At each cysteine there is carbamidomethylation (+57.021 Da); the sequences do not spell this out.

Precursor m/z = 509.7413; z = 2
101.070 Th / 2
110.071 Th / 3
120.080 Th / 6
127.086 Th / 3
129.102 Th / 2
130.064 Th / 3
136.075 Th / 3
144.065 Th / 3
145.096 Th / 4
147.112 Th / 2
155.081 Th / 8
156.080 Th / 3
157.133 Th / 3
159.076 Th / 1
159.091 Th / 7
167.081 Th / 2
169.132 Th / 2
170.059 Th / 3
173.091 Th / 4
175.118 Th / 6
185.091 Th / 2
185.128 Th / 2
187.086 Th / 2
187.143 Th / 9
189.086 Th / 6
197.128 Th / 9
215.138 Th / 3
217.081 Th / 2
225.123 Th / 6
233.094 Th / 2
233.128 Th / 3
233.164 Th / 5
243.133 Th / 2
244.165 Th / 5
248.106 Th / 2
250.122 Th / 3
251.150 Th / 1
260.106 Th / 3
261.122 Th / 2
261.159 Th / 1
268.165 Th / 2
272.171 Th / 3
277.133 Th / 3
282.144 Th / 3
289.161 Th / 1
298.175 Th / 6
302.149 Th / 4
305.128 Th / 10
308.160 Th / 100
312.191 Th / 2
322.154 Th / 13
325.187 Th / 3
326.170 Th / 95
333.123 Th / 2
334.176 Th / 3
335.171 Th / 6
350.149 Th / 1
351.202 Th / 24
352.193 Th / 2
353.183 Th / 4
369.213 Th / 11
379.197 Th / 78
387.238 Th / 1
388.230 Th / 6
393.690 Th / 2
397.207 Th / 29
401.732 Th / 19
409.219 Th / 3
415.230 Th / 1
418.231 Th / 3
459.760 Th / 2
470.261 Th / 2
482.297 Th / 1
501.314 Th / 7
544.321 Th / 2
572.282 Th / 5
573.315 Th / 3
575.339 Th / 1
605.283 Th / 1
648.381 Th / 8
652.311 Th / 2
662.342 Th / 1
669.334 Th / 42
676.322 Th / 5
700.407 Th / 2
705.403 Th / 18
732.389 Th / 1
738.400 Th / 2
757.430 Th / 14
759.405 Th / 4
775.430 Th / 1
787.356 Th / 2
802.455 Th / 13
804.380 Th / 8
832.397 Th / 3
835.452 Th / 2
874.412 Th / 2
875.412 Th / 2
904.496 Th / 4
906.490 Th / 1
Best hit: WYPYYAR
Probability correct: 90%
Mods: none; Molecular formula: C52H63N11O11; Matched intensity: 12%; Bond coverage: 5 of 6; Measured neutral mass: 1017.468 Da; Order taken from the database: Y5-A6
Explained peaks:
136.075,immonium Y
159.091,immonium W
175.118,y1
322.154,a2
335.171,y5^2+
350.149,b2
409.219,y3
572.282,y4
652.311,y5-NH3
669.334,y5
832.397,y6
Probably co-isolated: DTPGFIVNR, 2+, precursor 509.77. Ions: b2 217.081, y2 289.161, y3 388.230, y4 501.314, y5 648.381, y6 705.403, y7 802.455

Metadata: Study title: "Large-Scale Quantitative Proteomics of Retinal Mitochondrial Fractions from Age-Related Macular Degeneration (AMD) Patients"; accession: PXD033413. Sample origin: Homo sapiens. Experimental condition: material: retinal pigment epithelium, organelle-enriched fraction; clinical group: early AMD (Minnesota Grading System stage 2). Digestion: trypsin. Measured on Orbitrap Fusion Lumos.